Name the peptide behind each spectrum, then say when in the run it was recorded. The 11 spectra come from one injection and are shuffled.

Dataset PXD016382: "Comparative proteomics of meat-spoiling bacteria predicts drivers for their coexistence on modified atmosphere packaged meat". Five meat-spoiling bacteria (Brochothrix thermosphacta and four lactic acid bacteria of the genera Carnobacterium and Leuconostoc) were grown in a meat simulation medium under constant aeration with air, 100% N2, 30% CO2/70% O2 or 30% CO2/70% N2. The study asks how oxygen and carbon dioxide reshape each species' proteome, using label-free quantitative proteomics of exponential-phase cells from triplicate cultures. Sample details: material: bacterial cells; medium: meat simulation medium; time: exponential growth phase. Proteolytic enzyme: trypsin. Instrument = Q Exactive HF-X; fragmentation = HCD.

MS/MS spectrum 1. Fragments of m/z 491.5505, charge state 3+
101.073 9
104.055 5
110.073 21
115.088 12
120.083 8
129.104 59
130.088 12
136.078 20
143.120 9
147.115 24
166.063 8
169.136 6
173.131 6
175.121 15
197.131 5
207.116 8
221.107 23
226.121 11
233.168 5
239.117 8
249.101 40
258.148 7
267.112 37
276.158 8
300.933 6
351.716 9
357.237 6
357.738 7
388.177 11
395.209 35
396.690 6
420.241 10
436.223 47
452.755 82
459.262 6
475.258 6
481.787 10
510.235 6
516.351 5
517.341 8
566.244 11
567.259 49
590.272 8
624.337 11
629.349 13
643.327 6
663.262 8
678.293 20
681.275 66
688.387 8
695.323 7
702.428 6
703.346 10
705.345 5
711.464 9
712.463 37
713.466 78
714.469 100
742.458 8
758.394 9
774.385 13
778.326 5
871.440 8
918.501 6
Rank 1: MRYDDPQGDYGR
Reliability: 0.99
Interpreted peaks: Imm-Q at 101.073, Imm-M at 104.055, Imm-Y at 136.078, y1 at 175.121, y7-NH3^2+ at 388.177, y3 at 395.209, y7^2+ at 396.690, y4 at 510.235, b4 at 566.244, y5 at 567.259, b5-H2O at 663.262, y6-NH3 at 678.293, b5 at 681.275, y6 at 695.323, b6 at 778.326
tR = 31.0 min

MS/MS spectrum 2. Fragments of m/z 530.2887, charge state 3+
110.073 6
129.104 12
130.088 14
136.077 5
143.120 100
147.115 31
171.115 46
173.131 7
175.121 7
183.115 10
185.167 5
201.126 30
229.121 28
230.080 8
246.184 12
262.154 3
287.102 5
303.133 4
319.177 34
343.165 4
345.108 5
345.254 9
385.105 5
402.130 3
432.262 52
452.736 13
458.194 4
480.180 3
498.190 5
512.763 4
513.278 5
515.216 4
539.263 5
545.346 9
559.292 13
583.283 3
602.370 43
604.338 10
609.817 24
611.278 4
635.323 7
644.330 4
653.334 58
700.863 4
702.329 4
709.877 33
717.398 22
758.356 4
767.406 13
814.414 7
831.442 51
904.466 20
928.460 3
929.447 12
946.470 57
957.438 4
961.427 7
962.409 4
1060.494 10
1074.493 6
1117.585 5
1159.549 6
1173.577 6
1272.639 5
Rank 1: AVISTGGVHYSGDVVK
Reliability: 0.99
Interpreted peaks: Imm-H at 110.073, y1-H2O at 129.104, y1-NH3 at 130.088, Imm-Y at 136.077, a2 at 143.120, y1 at 147.115, b2 at 171.115, y3^2+ at 173.131, IS-H2O internal at 183.115, IS internal at 201.126, y2 at 246.184, STGG internal at 303.133, y3 at 345.254, y8^2+ at 452.736, y11^2+ at 559.292, y6 at 604.338, y12^2+ at 609.817, y13-H2O^2+ at 644.330, y13^2+ at 653.334, y14^2+ at 709.877, y7 at 767.406, y8 at 904.466, y11 at 1117.585
Likely also present: IDNDGILGSR (2+), giving y1 at 175.121, b2 at 229.121, y2 at 262.154, y3 at 319.177, b3 at 343.165, y4 at 432.262, b4 at 458.194, b5 at 515.216, y5 at 545.346, y6 at 602.370, y7 at 717.398, y8 at 831.442, y9 at 946.470
tR = 38.6 min

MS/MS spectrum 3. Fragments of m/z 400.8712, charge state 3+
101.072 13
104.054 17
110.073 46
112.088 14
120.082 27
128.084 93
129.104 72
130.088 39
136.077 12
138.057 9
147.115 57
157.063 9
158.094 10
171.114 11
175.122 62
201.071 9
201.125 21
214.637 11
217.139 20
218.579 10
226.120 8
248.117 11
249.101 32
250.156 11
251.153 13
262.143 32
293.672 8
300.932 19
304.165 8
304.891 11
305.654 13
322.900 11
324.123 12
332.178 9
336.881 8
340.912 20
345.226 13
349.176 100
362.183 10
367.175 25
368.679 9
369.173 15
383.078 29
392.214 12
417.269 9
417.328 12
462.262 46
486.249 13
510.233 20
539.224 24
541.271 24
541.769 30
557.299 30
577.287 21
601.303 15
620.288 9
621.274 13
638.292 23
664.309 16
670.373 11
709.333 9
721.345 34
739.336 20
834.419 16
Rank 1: TQHLGSDLSDK
Reliability: 0.99
Interpreted peaks: Imm-Q at 101.072, Imm-H at 110.073, y1-H2O at 129.104, y1-NH3 at 130.088, y1 at 147.115, y2 at 262.143, y3 at 349.176, b3 at 367.175, y4 at 462.262, y9^2+ at 486.249, y10-H2O^2+ at 541.271, y10-NH3^2+ at 541.769, y5 at 577.287, y7 at 721.345
tR = 27.5 min

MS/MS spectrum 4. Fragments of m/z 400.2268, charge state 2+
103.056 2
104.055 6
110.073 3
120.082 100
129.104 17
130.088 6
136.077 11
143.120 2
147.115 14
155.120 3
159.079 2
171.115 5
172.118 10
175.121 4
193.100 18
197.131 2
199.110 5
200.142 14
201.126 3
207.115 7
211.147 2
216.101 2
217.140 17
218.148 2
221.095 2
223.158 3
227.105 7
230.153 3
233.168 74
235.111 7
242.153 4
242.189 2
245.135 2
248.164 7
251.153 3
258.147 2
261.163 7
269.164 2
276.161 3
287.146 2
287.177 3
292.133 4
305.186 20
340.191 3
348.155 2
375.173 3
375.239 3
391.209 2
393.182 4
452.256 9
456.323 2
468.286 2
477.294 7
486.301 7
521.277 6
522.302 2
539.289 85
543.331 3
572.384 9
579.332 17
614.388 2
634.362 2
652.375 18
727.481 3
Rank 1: FISFGTK
Reliability: 0.99
Interpreted peaks: Imm-F at 120.082, y1-H2O at 129.104, y1-NH3 at 130.088, y1 at 147.115, GT internal at 159.079, IS internal at 201.126, SF-CO internal at 207.115, y2-H2O at 230.153, a2 at 233.168, SF internal at 235.111, y2 at 248.164, b2 at 261.163, y3-H2O at 287.177, SFG internal at 292.133, y3 at 305.186, SFGT internal at 393.182, y4 at 452.256, y5-H2O at 521.277, y5 at 539.289, y6-H2O at 634.362, y6 at 652.375
tR = 43.1 min

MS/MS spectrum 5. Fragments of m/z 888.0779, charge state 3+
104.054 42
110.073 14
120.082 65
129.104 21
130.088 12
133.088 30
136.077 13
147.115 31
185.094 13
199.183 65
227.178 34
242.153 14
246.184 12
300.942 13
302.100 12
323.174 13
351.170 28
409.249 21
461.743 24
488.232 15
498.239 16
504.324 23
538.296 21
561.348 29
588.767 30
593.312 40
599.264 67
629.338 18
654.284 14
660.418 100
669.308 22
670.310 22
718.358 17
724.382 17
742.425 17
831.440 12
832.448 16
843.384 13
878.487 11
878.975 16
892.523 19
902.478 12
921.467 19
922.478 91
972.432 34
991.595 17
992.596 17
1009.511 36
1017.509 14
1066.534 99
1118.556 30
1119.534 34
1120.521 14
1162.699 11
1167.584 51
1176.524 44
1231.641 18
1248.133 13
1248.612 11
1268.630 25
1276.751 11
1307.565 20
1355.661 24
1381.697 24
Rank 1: GFEHQPFEFGMSTTGSPTWEYVK
Reliability: 0.99
Interpreted peaks: Imm-M at 104.054, Imm-H at 110.073, Imm-F at 120.082, y1-H2O at 129.104, y1-NH3 at 130.088, Imm-Y at 136.077, y1 at 147.115, SP internal at 185.094, y2 at 246.184, y3 at 409.249, y7^2+ at 461.743, y4 at 538.296, b10^2+ at 588.767, b5 at 599.264, b11^2+ at 654.284, y5 at 724.382, b7 at 843.384, y7 at 922.478, b8 at 972.432, y8 at 1009.511, y9 at 1066.534, y10 at 1167.584, b10 at 1176.524, y11 at 1268.630, b11 at 1307.565, y12 at 1355.661
tR = 54.9 min

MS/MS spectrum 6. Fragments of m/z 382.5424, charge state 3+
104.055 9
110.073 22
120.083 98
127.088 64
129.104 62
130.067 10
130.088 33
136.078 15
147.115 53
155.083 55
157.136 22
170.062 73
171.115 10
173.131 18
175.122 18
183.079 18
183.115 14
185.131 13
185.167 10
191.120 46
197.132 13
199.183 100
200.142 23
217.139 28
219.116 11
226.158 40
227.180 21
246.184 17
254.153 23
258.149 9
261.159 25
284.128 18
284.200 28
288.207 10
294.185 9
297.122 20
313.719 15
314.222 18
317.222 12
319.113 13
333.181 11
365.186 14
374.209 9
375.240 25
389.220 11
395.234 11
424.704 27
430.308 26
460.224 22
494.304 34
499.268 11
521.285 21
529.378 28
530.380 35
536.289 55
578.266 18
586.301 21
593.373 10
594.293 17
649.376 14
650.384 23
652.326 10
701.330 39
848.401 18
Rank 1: ILAFDSHQSK
Reliability: 0.99
Interpreted peaks: Imm-H at 110.073, Imm-F at 120.083, y1-H2O at 129.104, y1-NH3 at 130.088, y1 at 147.115, a2 at 199.183, b2 at 227.180, y7^2+ at 424.704, y8^2+ at 460.224, y4 at 499.268, y5 at 586.301, y6 at 701.330, y7 at 848.401
tR = 34.4 min

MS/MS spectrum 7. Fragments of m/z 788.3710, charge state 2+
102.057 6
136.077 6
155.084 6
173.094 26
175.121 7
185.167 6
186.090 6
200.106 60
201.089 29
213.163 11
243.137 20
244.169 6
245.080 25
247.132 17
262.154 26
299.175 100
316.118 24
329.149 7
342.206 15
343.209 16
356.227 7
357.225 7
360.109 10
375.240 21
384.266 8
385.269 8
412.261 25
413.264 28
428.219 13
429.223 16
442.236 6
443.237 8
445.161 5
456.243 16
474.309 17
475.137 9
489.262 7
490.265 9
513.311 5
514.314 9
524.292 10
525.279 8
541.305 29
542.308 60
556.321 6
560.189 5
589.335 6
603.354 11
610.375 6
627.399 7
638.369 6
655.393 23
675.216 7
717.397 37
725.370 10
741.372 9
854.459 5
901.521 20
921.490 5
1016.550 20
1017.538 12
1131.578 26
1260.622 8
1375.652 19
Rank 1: AEDEDDLANEVISR
Reliability: 0.99
Interpreted peaks: Imm-E at 102.057, a2 at 173.094, y1 at 175.121, b2 at 201.089, y2 at 262.154, LAN internal at 299.175, b3 at 316.118, EVI internal at 342.206, y3-H2O at 357.225, DED internal at 360.109, y3 at 375.240, LANE internal at 428.219, b4 at 445.161, y4 at 474.309, DEDD internal at 475.137, b5 at 560.189, y5 at 603.354, b6 at 675.216, y6 at 717.397, y8 at 901.521, y9 at 1016.550, y10 at 1131.578, y11 at 1260.622, y12 at 1375.652
Likely also present: KANEPANPVINQAYIGPMPPDK (3+), giving b7 at 725.370, y7 at 741.372, y8 at 854.459, b9 at 921.490
tR = 45.3 min

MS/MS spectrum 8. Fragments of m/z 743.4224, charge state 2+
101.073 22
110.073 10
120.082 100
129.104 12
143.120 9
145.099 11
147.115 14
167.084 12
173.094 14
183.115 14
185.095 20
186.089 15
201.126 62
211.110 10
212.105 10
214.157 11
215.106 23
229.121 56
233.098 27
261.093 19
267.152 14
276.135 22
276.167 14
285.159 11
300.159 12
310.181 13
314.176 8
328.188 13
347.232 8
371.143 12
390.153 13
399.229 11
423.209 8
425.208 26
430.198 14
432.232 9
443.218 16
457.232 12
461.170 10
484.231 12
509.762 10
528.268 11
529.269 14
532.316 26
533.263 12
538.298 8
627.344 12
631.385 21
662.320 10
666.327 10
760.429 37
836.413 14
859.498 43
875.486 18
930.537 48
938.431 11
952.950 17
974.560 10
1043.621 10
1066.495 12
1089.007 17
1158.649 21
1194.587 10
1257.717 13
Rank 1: EVVDLAVEVGQTVK
Reliability: 0.99
Interpreted peaks: Imm-Q at 101.073, y1-H2O at 129.104, y1 at 147.115, GQ internal at 186.089, a2 at 201.126, b2-H2O at 211.110, VD internal at 215.106, b2 at 229.121, VGQ internal at 285.159, DLA internal at 300.159, b3-H2O at 310.181, VVD internal at 314.176, b3 at 328.188, y3 at 347.232, VDLA internal at 399.229, b4-H2O at 425.208, b4 at 443.218, y5 at 532.316, b5-H2O at 538.298, b6 at 627.344, y6 at 631.385, y7 at 760.429, y8 at 859.498, y9 at 930.537, y10 at 1043.621, y11 at 1158.649, y12 at 1257.717
Likely also present: ATGGVHNAQVTAVNAAAFDQAVSSLRPMGK (4+), giving b2 at 173.094, y4 at 432.232, b9 at 836.413, y8 at 875.486, y9 at 974.560
tR = 53.4 min

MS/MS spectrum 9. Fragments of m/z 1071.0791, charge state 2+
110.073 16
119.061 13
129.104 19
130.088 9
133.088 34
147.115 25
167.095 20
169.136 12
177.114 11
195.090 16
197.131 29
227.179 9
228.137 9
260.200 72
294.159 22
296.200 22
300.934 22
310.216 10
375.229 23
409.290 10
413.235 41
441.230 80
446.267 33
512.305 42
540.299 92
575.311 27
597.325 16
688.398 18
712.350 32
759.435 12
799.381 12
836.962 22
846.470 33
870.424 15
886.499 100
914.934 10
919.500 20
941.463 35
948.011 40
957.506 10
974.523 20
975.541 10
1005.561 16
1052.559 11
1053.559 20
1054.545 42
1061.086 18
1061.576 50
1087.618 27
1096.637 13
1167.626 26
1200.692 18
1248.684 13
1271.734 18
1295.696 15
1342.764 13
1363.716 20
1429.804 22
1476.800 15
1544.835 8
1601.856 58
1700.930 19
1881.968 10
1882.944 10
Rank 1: FVGHVGDSAALLQSALEADLK
Reliability: 0.99
Interpreted peaks: Imm-H at 110.073, y1-H2O at 129.104, y1-NH3 at 130.088, y1 at 147.115, GH-CO internal at 167.095, GH internal at 195.090, LL internal at 227.179, y2 at 260.200, VGH internal at 294.159, y3 at 375.229, a4 at 413.235, b4 at 441.230, y4 at 446.267, a5 at 512.305, b5 at 540.299, y5 at 575.311, b6 at 597.325, y6 at 688.398, b7 at 712.350, y7 at 759.435, b8 at 799.381, y8 at 846.470, b9 at 870.424, y18^2+ at 919.500, b10 at 941.463, y19^2+ at 948.011, y9-NH3 at 957.506, y9 at 974.523, b11 at 1054.545, y10 at 1087.618, b12 at 1167.626, y11 at 1200.692, y12 at 1271.734, b13 at 1295.696, y13 at 1342.764, y14 at 1429.804, y15 at 1544.835, y16 at 1601.856, y17 at 1700.930, b19 at 1881.968
tR = 58.8 min

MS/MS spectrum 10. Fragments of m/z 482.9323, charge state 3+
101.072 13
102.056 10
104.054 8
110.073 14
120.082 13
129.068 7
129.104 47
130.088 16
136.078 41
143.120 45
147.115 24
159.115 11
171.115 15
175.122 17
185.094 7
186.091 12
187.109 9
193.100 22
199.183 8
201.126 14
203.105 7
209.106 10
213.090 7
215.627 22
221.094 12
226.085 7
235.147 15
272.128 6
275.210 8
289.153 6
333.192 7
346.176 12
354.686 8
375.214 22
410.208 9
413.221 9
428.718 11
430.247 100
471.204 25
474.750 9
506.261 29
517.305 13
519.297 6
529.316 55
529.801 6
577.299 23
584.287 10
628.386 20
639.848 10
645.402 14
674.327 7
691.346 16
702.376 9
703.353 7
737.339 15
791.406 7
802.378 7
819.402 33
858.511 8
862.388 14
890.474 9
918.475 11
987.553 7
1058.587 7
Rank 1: RAFMANQVVPASR
Reliability: 0.99
Interpreted peaks: Imm-Q at 101.072, Imm-M at 104.054, Imm-F at 120.082, y1 at 175.122, AN internal at 186.091, y4^2+ at 215.627, b5^2+ at 289.153, y3 at 333.192, b6^2+ at 346.176, b7^2+ at 410.208, y4-NH3 at 413.221, y4 at 430.247, b4 at 506.261, y5 at 529.316, b5 at 577.299, y6 at 628.386, b6 at 691.346, a7 at 791.406, b7-NH3 at 802.378, b7 at 819.402, a8 at 890.474, b8 at 918.475
tR = 37.0 min

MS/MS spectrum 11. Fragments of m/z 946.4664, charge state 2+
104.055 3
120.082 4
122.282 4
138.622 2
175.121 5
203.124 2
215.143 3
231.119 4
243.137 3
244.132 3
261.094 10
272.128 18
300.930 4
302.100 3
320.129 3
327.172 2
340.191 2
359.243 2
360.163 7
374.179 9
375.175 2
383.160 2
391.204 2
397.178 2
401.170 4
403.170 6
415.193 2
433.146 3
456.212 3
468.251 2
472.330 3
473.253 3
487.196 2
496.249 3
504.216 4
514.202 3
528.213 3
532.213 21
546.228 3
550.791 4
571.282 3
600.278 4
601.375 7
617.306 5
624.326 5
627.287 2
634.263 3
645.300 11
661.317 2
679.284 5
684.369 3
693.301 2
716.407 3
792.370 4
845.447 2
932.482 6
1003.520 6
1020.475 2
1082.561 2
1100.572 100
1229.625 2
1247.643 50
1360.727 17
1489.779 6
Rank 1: GDVMEIFPASEDELALR
Reliability: 0.90
Interpreted peaks: Imm-M at 104.055, Imm-F at 120.082, y1 at 175.121, VM-CO internal at 203.124, EI-CO internal at 215.143, VM internal at 231.119, EI internal at 243.137, a3 at 244.132, ME internal at 261.094, b3 at 272.128, y3 at 359.243, VME internal at 360.163, MEI internal at 374.179, a4 at 375.175, b4 at 403.170, y4 at 472.330, VMEI internal at 473.253, a5 at 504.216, b5-H2O at 514.202, b5 at 532.213, y10^2+ at 550.791, y5 at 601.375, a6 at 617.306, y11^2+ at 624.326, b6-H2O at 627.287, b6 at 645.300, y6 at 716.407, b7 at 792.370, y7 at 845.447, y8 at 932.482, y9 at 1003.520, y10-H2O at 1082.561, y10 at 1100.572, y11-H2O at 1229.625, y11 at 1247.643, y12 at 1360.727, y13 at 1489.779
tR = 59.4 min